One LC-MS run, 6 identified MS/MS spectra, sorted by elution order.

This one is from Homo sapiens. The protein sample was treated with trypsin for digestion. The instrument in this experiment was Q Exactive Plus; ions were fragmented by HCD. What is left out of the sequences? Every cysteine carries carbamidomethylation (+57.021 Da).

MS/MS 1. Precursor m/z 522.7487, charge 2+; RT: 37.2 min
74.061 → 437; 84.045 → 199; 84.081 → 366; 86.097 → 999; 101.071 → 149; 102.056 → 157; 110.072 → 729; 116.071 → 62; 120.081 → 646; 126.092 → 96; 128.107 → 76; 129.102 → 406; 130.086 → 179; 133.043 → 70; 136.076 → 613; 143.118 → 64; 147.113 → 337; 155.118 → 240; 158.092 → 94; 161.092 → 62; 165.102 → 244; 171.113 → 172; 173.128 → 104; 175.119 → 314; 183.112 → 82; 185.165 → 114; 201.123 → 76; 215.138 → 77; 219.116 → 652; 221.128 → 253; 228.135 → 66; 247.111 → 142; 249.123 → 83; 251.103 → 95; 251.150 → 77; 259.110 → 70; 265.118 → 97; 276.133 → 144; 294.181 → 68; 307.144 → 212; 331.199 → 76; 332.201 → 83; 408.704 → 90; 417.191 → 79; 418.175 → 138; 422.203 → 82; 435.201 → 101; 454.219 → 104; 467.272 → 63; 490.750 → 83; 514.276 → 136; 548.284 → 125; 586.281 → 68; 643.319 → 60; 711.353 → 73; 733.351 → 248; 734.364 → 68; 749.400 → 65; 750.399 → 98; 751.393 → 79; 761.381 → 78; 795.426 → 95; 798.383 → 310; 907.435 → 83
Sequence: M(+15.99)VSYIQCK [secure]
Marked peaks: 147.11 (y1) | 307.14 (y2) | 435.20 (y3) | 548.28 (y4) | 711.35 (y5) | 798.38 (y6) | 247.11 (b2) | 129.10 (y1-H2O) | 130.09 (y1-NH3) | 417.19 (y3-H2O) | 418.18 (y3-NH3) | 183.11 (b2-CH4SO) | 219.12 (a2) | 490.75 (p-CH4SO^2) | 84.05 (imm(Q-NH3)) | 84.08 (imm(K-NH3)) | 86.10 (imm(L/I)) | 101.07 (imm(Q)) | 133.04 (imm(C(cam))) | 136.08 (imm(Y))

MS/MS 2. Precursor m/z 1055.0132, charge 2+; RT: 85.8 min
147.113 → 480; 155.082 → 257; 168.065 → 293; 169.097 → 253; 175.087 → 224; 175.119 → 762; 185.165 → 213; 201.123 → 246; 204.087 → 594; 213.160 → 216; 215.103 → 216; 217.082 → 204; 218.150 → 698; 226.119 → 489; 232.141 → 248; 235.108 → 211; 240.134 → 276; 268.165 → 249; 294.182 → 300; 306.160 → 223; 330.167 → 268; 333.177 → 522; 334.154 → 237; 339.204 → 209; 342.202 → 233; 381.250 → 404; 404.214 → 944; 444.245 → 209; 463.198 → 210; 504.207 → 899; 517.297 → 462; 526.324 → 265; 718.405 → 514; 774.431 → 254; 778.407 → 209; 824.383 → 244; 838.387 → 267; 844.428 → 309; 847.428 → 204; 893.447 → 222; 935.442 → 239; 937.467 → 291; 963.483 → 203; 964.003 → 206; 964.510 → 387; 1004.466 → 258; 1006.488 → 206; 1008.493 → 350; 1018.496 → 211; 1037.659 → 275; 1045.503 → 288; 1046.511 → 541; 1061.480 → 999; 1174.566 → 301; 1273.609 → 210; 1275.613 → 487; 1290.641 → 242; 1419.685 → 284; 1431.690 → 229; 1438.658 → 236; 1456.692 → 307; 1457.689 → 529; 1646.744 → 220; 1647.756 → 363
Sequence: EKFEGVELNTDEPPMVFK [probable]
Marked peaks: 147.11 (y1) | 294.18 (y2) | 718.41 (y6) | 847.43 (y7) | 1290.64 (y11) | 1419.69 (y12) | 1046.51 (b9) | 1045.50 (y9-H2O) | 1273.61 (y11-NH3) | 240.13 (b2-H2O)

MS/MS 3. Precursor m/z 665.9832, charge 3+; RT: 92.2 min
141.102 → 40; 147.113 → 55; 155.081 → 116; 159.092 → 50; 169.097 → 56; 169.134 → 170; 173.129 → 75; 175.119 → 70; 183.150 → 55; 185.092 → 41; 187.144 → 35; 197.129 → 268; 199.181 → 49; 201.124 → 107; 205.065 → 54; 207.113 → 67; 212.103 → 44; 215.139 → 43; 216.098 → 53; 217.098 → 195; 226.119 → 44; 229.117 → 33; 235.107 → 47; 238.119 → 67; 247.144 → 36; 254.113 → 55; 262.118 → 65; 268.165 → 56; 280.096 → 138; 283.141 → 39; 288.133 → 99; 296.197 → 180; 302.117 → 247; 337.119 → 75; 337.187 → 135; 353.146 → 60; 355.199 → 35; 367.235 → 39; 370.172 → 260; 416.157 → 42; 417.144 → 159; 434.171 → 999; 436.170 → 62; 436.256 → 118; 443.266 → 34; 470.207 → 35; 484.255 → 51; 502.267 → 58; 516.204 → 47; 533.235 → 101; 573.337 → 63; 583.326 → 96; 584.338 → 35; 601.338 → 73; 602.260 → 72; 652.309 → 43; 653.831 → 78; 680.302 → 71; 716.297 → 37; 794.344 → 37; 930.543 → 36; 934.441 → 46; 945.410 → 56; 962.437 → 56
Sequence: FSAPVVPSSFNFGGPAPGM(+15.99)N [probable]
Marked peaks: 280.10 (y2) | 337.12 (y3) | 434.17 (y4) | 602.26 (y6) | 716.30 (y8) | 235.11 (b2) | 502.27 (b5) | 601.34 (b6) | 216.10 (y2-CH4SO) | 370.17 (y4-CH4SO) | 416.16 (y4-H2O) | 417.14 (y4-NH3) | 652.31 (y8-CH4SO) | 217.10 (b2-H2O) | 288.13 (b3-H2O) | 484.26 (b5-H2O) | 583.33 (b6-H2O) | 207.11 (a2) | 573.34 (a6) | 212.10 (int(GGP)) | 226.12 (int(GPA)) | 262.12 (int(FGG)) | 268.17 (int(APV)) | 283.14 (int(GGPA)) | 296.20 (int(PVV)) | 302.12 (int(PGM(+15.99))) | 355.20 (int(SAPV)) | 367.24 (int(APVV)) | 470.21 (int(PAPGM(+15.99))) | 533.24 (int(PSSFN)) | 680.30 (int(PSSFNF))

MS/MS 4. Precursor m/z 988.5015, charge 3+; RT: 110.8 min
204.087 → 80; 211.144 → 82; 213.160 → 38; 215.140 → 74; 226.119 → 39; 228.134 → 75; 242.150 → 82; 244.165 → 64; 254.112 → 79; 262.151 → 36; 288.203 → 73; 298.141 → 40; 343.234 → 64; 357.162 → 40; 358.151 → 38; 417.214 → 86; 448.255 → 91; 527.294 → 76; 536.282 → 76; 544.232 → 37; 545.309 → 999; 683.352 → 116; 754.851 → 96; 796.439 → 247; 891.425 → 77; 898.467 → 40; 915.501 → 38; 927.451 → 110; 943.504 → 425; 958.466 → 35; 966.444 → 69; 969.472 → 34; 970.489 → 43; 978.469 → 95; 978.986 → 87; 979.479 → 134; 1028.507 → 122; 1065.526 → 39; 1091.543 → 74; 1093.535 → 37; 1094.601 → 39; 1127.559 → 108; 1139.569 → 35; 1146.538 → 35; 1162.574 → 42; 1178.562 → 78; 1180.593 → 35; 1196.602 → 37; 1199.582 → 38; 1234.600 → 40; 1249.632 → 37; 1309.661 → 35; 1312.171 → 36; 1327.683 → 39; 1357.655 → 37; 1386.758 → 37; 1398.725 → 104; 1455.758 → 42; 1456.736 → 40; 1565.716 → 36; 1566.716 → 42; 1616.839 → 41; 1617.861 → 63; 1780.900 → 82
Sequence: HGDLLFLFPSSLAGPSSEM(+15.99)ETSVPPGFK [probable]
Marked peaks: 448.26 (y4) | 545.31 (y5) | 754.85 (y14^2) | 1565.72 (y15) | 536.28 (b5) | 683.35 (b6) | 796.44 (b7) | 943.50 (b8) | 1455.76 (b14) | 1196.60 (b11-H2O) | 226.12 (int(AGP)) | 242.15 (int(LAG)) | 1566.72 (y15 13C)

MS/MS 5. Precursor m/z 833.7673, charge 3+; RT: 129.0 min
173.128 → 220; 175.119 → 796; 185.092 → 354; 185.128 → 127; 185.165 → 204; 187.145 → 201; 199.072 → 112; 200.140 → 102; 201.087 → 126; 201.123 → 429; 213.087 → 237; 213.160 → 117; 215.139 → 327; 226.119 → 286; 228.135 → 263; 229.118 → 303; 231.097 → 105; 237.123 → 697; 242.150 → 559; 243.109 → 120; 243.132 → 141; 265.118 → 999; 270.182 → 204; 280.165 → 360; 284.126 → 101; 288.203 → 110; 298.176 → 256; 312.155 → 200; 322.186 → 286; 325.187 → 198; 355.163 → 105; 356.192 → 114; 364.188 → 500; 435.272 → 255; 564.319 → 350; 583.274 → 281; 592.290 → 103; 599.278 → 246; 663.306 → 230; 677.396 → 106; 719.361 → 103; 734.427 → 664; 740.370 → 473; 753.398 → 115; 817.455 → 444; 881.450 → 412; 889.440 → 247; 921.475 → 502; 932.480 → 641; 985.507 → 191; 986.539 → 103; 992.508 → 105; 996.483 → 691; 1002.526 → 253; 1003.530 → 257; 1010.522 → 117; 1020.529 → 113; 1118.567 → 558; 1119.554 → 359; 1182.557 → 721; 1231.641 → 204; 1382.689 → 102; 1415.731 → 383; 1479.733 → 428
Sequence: TYVLQNSTLPSIWDM(+15.99)GLELFR [probable]
Marked peaks: 175.12 (y1) | 322.19 (y2) | 435.27 (y3) | 564.32 (y4) | 677.40 (y5) | 734.43 (y6) | 881.45 (y7) | 996.48 (y8) | 1182.56 (y9) | 1382.69 (y11) | 1479.73 (y12) | 740.37 (y12^2) | 265.12 (b2) | 364.19 (b3) | 719.36 (b6) | 1020.53 (b9) | 817.46 (y7-CH4SO) | 932.48 (y8-CH4SO) | 1118.57 (y9-CH4SO) | 583.27 (y9-NH3^2) | 1231.64 (y10-CH4SO) | 1415.73 (y12-CH4SO) | 889.44 (b8-H2O) | 1002.53 (b9-H2O) | 237.12 (a2) | 173.13 (int(SI-CO)) | 185.09 (int(PS)) | 185.17 (int(VL-CO)) | 187.15 (int(TL-CO)) | 201.12 (int(SI)) | 213.16 (int(VL)) | 215.14 (int(TL)) | 242.15 (int(LQ)) | 243.11 (int(QN)) | 243.13 (int(LE)) | 280.17 (int(LPS-H2O)) | 298.18 (int(LPS)) | 356.19 (int(LQN)) | 1003.53 (b9-H2O 13C)

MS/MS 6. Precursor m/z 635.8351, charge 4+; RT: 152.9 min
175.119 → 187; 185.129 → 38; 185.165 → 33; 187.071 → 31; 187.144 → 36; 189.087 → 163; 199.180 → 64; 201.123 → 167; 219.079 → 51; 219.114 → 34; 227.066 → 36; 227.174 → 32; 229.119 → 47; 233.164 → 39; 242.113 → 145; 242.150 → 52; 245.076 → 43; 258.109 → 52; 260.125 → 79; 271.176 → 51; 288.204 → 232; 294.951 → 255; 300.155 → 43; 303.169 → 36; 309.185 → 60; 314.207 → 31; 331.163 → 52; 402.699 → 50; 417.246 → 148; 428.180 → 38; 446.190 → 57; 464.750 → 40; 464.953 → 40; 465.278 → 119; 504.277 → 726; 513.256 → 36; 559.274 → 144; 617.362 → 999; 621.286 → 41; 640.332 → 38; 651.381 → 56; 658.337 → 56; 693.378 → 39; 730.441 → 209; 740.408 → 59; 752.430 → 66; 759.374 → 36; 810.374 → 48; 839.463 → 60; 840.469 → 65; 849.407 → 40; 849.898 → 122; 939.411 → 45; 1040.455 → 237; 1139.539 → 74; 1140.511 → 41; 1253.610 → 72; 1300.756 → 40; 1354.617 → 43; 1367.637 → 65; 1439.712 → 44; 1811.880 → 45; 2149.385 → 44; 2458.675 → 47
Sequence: TSAADLVTETDHLVEDLIISELR [secure]
Marked peaks: 175.12 (y1) | 288.20 (y2) | 417.25 (y3) | 504.28 (y4) | 617.36 (y5) | 309.19 (y5^2) | 730.44 (y6) | 189.09 (b2) | 260.13 (b3) | 331.16 (b4) | 446.19 (b5) | 559.27 (b6) | 658.34 (b7) | 621.29 (b12^2) | 849.41 (b16^2) | 271.18 (y2-NH3) | 242.11 (b3-H2O) | 428.18 (b5-H2O) | 640.33 (b7-H2O) | 303.17 (a4) | 187.07 (int(AD)) | 199.18 (int(LI-CO)) | 201.12 (int(VT)) | 227.07 (int(ED-H2O)) | 227.17 (int(LI)) | 229.12 (int(DL)) | 245.08 (int(ED)) | 258.11 (int(AAD)) | 300.16 (int(ADL)) | 314.21 (int(LVT))